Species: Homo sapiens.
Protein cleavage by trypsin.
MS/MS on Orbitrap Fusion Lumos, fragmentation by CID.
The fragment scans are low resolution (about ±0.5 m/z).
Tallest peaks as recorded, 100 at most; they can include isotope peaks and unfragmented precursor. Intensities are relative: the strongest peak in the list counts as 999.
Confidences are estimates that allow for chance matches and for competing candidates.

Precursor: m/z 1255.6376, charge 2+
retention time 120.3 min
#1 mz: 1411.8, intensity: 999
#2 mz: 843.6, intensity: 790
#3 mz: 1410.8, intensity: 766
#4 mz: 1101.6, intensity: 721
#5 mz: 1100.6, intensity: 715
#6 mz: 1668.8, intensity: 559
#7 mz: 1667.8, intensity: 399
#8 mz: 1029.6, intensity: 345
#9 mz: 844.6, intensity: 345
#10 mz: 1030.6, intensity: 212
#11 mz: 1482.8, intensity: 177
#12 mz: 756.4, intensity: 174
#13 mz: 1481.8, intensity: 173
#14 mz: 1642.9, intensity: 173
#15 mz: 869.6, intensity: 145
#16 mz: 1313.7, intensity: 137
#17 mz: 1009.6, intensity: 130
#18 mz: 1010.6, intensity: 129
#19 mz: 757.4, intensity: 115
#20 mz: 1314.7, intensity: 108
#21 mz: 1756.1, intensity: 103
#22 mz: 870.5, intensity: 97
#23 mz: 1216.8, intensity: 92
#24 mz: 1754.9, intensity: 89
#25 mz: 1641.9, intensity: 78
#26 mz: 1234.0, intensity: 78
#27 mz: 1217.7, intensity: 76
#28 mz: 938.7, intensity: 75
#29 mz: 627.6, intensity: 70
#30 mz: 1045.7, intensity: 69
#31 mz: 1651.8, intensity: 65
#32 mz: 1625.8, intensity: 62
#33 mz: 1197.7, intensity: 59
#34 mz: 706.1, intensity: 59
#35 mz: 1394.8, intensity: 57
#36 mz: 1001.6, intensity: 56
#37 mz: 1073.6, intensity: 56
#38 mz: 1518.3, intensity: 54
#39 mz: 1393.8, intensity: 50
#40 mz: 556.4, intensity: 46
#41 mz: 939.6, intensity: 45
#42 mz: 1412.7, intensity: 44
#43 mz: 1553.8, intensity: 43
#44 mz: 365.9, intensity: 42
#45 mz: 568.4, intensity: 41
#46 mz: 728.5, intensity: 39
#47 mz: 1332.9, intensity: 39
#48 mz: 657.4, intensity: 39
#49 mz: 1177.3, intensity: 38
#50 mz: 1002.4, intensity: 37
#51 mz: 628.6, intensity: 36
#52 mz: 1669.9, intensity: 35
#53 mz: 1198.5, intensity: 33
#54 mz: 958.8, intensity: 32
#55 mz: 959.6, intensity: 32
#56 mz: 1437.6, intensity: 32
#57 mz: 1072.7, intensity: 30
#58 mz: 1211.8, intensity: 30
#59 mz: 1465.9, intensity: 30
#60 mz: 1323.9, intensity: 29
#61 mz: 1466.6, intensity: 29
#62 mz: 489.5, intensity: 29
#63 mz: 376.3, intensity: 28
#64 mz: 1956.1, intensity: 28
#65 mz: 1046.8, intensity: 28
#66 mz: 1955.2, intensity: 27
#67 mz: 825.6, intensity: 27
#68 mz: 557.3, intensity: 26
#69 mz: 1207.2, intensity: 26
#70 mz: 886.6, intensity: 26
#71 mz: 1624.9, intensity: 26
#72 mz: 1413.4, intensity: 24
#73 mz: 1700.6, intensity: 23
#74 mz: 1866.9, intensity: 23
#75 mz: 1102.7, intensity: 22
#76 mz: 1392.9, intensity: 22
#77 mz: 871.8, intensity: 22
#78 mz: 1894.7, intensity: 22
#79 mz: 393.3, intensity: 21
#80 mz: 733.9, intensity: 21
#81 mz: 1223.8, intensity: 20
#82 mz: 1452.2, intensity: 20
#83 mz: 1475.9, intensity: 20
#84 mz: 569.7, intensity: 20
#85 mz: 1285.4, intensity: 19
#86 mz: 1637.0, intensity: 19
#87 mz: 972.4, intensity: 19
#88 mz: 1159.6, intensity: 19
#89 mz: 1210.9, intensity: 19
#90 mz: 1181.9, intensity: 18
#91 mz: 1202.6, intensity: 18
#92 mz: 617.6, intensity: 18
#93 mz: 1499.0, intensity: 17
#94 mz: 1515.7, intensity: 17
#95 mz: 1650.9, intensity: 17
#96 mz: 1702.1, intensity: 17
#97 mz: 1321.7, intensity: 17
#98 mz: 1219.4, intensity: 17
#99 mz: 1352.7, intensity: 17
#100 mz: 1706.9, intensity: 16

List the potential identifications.
[TMT6plex]-YYAELC[Carbamidomethyl]APPGNSDPEQLK[TMT6plex]
Reliability: 99%

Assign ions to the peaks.
843.6 -> y_5, 1410.8 -> y_11, 1100.6 -> b_7, 1667.8 -> b_13, 1029.6 -> b_6, 844.6 -> y_5 isotope, 1030.6 -> b_6 isotope, 1482.8 -> y_12 isotope, 756.4 -> b_4, 1481.8 -> y_12, 869.6 -> b_5, 1313.7 -> y_10, 1314.7 -> y_10 isotope, 1756.1 -> y_14 isotope, 870.5 -> b_5 isotope, 1216.8 -> y_9, 1754.9 -> y_14, 1641.9 -> y_13, 1217.7 -> y_9 isotope, 1045.7 -> y_7, 1197.7 -> b_8, 706.1 -> y_11(2+), 1001.6 -> a_6, 1393.8 -> y_11-NH3, 556.4 -> b_2, 657.4 -> y_10(2+), 1198.5 -> b_8 isotope, 1072.7 -> a_7, 1465.9 -> b_11, 489.5 -> y_2, 376.3 -> y_1, 1956.1 -> y_16 isotope, 1046.8 -> y_7 isotope, 1955.2 -> y_16, 825.6 -> y_5-H2O, 1624.9 -> y_13-NH3, 1866.9 -> y_15-NH3, 393.3 -> b_1